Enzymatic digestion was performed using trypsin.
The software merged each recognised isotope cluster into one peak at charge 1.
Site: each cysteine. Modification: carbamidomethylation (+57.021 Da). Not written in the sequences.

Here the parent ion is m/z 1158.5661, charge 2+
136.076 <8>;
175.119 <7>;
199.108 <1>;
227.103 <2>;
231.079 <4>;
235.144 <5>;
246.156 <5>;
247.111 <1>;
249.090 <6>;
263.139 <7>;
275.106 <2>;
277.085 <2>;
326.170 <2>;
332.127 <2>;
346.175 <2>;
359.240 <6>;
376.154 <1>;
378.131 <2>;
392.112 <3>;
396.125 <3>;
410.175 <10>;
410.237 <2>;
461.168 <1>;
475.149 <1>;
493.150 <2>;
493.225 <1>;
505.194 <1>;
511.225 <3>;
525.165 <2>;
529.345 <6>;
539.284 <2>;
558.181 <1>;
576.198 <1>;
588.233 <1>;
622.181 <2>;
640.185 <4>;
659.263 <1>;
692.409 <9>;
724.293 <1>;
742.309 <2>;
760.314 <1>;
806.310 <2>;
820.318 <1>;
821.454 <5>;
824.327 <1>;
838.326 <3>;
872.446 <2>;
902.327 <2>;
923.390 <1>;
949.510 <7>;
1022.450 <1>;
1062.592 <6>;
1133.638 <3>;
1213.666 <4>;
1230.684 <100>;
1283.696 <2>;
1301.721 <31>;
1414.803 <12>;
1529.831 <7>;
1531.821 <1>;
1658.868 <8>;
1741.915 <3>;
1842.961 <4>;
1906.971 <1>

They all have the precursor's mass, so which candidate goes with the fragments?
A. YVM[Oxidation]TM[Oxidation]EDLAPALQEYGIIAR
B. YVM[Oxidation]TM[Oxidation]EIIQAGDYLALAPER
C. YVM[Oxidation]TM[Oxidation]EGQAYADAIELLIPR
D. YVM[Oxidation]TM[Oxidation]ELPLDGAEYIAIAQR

Answer: A

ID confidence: 99%
What each peak is: 136.076 -> imm Y | 175.119 -> y1 | 231.079 -> int M[Oxidation]T-H2O | 235.144 -> a2 | 246.156 -> y2 | 247.111 -> int VM[Oxidation] | 249.090 -> int M[Oxidation]T | 263.139 -> b2 | 277.085 -> int M[Oxidation]E | 346.175 -> b3-CH4SO | 359.240 -> y3 | 378.131 -> int TM[Oxidation]E | 392.112 -> int M[Oxidation]ED | 396.125 -> int M[Oxidation]TM[Oxidation] | 410.175 -> b3 | 410.237 -> int PALQ | 505.194 -> int M[Oxidation]EDL | 511.225 -> b4 | 525.165 -> int M[Oxidation]TM[Oxidation]E | 529.345 -> y5 | 539.284 -> int PALQE | 692.409 -> y6 | 821.454 -> y7 | 838.326 -> b7-CH4SO | 902.327 -> b7 | 949.510 -> y8 | 1022.450 -> b9-CH4SO | 1062.592 -> y9 | 1133.638 -> y10 | 1213.666 -> y11-NH3 | 1230.684 -> y11 | 1301.721 -> y12 | 1414.803 -> y13 | 1529.831 -> y14 | 1658.868 -> y15 | 1741.915 -> y16-CH4SO | 1842.961 -> y17-CH4SO | 1906.971 -> y17